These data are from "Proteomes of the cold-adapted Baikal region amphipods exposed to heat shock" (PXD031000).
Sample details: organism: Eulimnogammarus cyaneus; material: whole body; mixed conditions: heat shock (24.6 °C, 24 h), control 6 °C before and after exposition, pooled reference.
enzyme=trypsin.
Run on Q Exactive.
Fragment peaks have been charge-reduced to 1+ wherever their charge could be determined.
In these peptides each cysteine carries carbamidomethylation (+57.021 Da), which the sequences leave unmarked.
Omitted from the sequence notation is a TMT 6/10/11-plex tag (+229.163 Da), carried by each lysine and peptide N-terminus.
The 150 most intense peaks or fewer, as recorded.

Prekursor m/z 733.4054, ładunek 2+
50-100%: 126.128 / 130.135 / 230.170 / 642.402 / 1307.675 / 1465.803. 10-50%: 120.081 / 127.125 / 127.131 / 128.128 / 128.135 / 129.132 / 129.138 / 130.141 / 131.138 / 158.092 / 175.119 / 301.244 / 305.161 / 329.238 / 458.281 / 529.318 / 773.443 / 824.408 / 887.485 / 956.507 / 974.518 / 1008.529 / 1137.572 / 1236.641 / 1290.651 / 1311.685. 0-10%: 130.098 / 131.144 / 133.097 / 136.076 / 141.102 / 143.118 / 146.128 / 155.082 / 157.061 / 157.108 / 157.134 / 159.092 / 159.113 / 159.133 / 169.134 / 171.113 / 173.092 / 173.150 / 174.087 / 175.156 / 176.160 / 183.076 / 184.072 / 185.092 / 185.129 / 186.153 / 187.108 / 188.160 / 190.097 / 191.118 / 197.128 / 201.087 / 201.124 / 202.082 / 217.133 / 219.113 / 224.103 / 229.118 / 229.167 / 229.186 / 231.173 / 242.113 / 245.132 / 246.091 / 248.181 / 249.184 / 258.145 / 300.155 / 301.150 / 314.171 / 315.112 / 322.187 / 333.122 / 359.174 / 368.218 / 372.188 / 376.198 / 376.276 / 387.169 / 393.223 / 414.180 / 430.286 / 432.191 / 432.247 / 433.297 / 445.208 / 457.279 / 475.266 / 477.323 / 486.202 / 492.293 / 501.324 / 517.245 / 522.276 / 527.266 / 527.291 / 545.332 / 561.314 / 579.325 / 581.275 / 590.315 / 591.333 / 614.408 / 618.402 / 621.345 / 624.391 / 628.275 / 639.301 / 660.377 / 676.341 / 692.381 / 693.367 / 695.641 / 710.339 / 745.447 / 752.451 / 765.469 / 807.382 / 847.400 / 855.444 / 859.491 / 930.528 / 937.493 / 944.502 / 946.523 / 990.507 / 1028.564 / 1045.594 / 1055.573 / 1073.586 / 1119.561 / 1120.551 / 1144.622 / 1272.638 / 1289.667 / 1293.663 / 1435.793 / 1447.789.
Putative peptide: VEAIMNSVAFR
Confidence: near certain
Other contenders: none
Error: +0.0 ppm
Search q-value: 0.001
Precursor neutral mass: 1464.796 Da
Fragment ions:
- 120.08: immonium F
- 126.13: reporter
- 127.13: reporter
- 127.13: reporter
- 128.13: reporter
- 128.14: reporter
- 129.13: reporter
- 129.14: reporter
- 130.14: reporter
- 130.14: reporter
- 131.14: reporter
- 131.14: reporter
- 143.12: VA-CO internal
- 157.11: y1-H2O
- 157.13: AI-CO internal
- 158.09: y1-NH3
- 159.11: SV-CO internal
- 171.11: VA internal
- 173.09: EA-CO internal
- 174.09: NS-CO internal
- 175.12: y1
- 183.08: EA-H2O internal
- 184.07: NS-H2O internal
- 185.13: AI internal
- 187.11: SV internal
- 191.12: AF-CO internal
- 201.09: EA internal
- 202.08: NS internal
- 219.11: AF internal
- 230.17: intact tag
- 231.17: intact tag M+1
- 245.13: IM internal
- 246.09: MN internal
- 258.15: SVA internal
- 301.15: NSV internal
- 301.24: a1
- 305.16: y2-NH3
- 314.17: EAI internal
- 315.11: MNS-H2O internal
- 322.19: y2
- 329.24: b1
- 333.12: MNS internal
- 359.17: IMN internal
- 372.19: NSVA internal
- 376.20: y3-NH3
- 393.22: y3
- 430.29: a2
- 432.19: MNSV internal
- 445.21: EAIM internal
- 458.28: b2
- 475.27: y4-NH3
- 492.29: y4
- 501.32: a3
- 529.32: b3
- 561.31: y5-H2O
- 579.33: y5
- 614.41: a4
- 624.39: b4-H2O
- 642.40: b4
- 676.34: y6-NH3
- 693.37: y6
- 745.45: a5
- 773.44: b5
- 807.38: y7-NH3
- 824.41: y7
- 859.49: a6
- 887.49: b6
- 937.49: y8
- 946.52: a7
- 956.51: b7-H2O
- 974.52: b7
- 1008.53: y9
- 1045.59: a8
- 1055.57: b8-H2O
- 1073.59: b8
- 1119.56: y10-H2O
- 1137.57: y10
- 1144.62: b9
- 1465.80: precursor